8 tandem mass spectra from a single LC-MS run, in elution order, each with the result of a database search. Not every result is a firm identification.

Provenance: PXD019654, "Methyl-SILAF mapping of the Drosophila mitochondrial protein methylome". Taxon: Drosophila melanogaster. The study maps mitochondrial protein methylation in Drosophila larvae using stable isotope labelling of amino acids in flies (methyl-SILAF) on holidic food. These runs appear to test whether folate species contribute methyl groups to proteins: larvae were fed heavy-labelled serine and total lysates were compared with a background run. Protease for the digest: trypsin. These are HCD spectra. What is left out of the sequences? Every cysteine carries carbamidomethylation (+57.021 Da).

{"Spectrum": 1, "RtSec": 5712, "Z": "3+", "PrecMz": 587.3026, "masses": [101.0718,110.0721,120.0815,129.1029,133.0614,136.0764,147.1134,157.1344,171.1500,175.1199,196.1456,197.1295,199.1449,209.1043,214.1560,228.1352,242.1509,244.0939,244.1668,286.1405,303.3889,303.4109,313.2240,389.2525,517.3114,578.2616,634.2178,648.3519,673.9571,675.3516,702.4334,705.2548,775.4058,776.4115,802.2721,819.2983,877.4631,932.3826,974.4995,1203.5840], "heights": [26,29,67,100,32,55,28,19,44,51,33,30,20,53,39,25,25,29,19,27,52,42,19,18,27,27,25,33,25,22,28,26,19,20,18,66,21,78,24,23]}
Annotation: 136.0764: Y immonium, 175.1199: y1, 648.3519: y5, 244.0939: b2, 517.3114: y4, 101.0718: Q immonium, 1203.5840: y9, 877.4631: y7, 776.4115: y6, 313.2240: internal-ALK, 389.2525: y3
Putative peptide: DQALKYYTQMQTIR at M+1 (prob. 99%)

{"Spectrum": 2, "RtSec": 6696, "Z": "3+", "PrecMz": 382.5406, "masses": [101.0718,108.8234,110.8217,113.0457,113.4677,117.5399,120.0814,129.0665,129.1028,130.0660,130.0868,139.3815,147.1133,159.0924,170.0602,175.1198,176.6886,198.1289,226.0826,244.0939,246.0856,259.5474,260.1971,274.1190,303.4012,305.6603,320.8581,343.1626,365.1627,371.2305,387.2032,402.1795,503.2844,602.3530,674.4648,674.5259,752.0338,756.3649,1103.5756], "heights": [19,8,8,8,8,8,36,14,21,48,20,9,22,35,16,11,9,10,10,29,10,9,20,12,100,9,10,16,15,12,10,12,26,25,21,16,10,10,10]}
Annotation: 159.0924: W immonium, 244.0939: b3, 503.2844: y4, 602.3530: y5, 147.1133: y1, 129.1028: y1-H2O, 130.0868: y1-NH3, 260.1971: y2, 101.0718: a2, 343.1626: internal-VNE, 129.0665: b2, 371.2305: y3-H2O, 226.0826: b3-H2O, 756.3649: b7
Putative peptide: GADWIVNEIK at M+1 (prob. 99%)

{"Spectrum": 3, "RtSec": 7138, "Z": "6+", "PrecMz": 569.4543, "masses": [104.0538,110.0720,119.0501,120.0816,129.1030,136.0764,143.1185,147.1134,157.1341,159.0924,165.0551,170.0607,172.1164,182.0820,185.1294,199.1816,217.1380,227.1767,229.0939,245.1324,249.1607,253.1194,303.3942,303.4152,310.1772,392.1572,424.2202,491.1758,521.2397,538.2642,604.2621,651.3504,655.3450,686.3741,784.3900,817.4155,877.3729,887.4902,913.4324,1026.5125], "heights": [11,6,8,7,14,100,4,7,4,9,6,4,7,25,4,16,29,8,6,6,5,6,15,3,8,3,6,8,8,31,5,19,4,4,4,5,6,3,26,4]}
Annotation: 136.0764: Y immonium, 538.2642: y4, 217.1380: a2, 651.3504: y5, 199.1816: internal-II-CO, 129.1030: y1-H2O, 104.0538: M immonium, 310.1772: y2, 227.1767: internal-II, 521.2397: y4-NH3, 147.1134: y1, 229.0939: internal-NN, 424.2202: y3, 245.1324: b2, 110.0720: H immonium, 817.4155: b7, 185.1294: internal-AL, 157.1341: internal-AL-CO, 392.1572: internal-NNY
Putative peptide: MLSDKEIIYALHTHNVRPDSMGSYLNNYK at M+2 (prob. 85%) / something else (prob. 15%)

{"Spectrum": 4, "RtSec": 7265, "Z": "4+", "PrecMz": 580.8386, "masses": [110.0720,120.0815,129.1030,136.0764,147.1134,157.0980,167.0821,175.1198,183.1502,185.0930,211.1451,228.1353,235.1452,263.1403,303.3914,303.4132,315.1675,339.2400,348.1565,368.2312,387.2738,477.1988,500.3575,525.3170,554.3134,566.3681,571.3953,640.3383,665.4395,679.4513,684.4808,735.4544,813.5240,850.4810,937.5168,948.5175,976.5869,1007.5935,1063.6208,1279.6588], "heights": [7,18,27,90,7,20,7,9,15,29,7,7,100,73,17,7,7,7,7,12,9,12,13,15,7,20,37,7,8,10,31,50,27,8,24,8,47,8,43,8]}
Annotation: 235.1452: a2, 136.0764: Y immonium, 263.1403: b2, 735.4544: y6, 129.1030: y1-H2O, 937.5168: y8, 566.3681: internal-PLKGVA, 157.0980: internal-GV, 183.1502: internal-PL-CO, 525.3170: y4, 368.2312: y6++, 1279.6588: y12, 850.4810: y7, 228.1353: internal-GVA, 110.0720: H immonium, 147.1134: y1, 640.3383: y12++, 554.3134: y10++, 339.2400: internal-PLK, 211.1451: internal-PL
Putative peptide: VYVPLKGVAIGN[+0.9840]GLSDPLHQLK at M+1 (prob. 90%)

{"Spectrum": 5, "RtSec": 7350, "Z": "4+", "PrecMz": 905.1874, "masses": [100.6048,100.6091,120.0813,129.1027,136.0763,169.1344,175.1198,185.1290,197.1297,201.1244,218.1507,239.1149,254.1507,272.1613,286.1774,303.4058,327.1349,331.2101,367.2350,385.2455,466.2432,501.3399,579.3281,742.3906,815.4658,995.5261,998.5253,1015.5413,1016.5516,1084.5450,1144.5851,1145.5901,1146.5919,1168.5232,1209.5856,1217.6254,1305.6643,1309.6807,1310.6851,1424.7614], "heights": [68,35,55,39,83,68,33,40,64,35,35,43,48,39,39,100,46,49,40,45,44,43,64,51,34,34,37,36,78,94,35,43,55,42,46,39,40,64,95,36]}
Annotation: 1084.5450: b9, 136.0763: Y immonium, 579.3281: b5, 120.0813: F immonium, 742.3906: b6, 331.2101: y3, 254.1507: internal-PVG, 1209.5856: y11, 466.2432: b4, 239.1149: b2, 175.1198: y1
Putative peptide: THNLIYIDNPVGTGFSFTENDAGYATNEKDVGR at M+2 (prob. 90%)

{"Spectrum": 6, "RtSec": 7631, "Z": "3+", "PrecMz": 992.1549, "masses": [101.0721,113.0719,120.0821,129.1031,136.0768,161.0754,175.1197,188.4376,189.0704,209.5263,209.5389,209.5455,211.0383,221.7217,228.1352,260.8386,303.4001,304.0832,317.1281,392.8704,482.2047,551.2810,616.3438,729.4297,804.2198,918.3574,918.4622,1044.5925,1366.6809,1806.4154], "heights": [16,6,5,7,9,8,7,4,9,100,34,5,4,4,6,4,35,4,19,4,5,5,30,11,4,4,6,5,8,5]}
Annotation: 616.3438: y5, 317.1281: b3, 101.0721: Q immonium, 729.4297: y6, 136.0768: Y immonium, 189.0704: b2, 161.0754: a2, 1366.6809: y11, 175.1197: y1
Putative peptide: GMQVDLATGYSIEEICYSQVIPTKDR at M+1 (prob. 60%) / something else (prob. 40%)

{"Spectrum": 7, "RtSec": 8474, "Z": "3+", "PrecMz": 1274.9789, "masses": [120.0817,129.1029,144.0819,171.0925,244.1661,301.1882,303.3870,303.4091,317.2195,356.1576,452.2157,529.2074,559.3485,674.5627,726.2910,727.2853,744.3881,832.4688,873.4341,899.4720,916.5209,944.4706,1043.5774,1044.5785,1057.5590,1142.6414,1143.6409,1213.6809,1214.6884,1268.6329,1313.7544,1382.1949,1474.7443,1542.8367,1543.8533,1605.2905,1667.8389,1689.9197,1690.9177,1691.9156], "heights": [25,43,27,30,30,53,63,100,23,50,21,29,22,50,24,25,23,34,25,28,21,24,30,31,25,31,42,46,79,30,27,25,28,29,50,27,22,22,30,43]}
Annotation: 301.1882: y3, 356.1576: b4-H2O, 129.1029: y1-H2O, 244.1661: y2, 1268.6329: y21++, 899.4720: y8, 1474.7443: y25++, 873.4341: b8, 1057.5590: b10, 120.0817: F immonium, 944.4706: b9, 744.3881: b7, 1667.8389: y28++
Putative peptide: NGTTLKEEAIN[+0.9840]LGYLTEQQFNDWVRPEQMLGPK at M+2 (prob. 35%) / NGTTLKEEAINLGYLTEQQFNDWVRPEQMLGPK at M+3 (prob. 25%) / NGTTLKEEAINLGYLTEQQFN[+0.9840]DWVRPEQMLGPK at M+2 (prob. 15%) / NGTTLKEEAINLGYLTEQ[+0.9840]QFNDWVRPEQMLGPK at M+2 (prob. 5%) / something else (prob. 20%)
The 1 Da shift has two readings: isotope or deamidation.

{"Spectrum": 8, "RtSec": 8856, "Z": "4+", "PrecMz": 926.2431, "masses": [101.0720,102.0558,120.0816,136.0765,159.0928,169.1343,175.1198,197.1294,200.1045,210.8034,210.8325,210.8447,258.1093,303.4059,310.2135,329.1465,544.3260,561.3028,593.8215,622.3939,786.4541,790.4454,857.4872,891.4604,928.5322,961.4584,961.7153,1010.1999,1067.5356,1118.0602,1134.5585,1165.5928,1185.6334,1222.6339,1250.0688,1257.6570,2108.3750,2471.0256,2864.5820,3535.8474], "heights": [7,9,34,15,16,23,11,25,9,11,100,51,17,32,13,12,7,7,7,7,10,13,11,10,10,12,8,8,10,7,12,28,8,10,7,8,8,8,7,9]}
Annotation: 120.0816: F immonium, 1165.5928: y20++, 159.0928: W immonium, 310.2135: internal-LPV, 1134.5585: y9, 329.1465: internal-AQE, 961.4584: y16++, 857.4872: b8, 175.1198: y1, 1067.5356: y18++, 786.4541: b7, 891.4604: y7, 928.5322: b9, 102.0558: E immonium, 1185.6334: b11, 1257.6570: y22++, 561.3028: y4, 101.0720: Q immonium
Putative peptide: LAFLNVQAAQEALPVIVDIMGEELGWSKDEKER at M+3 (prob. 90%)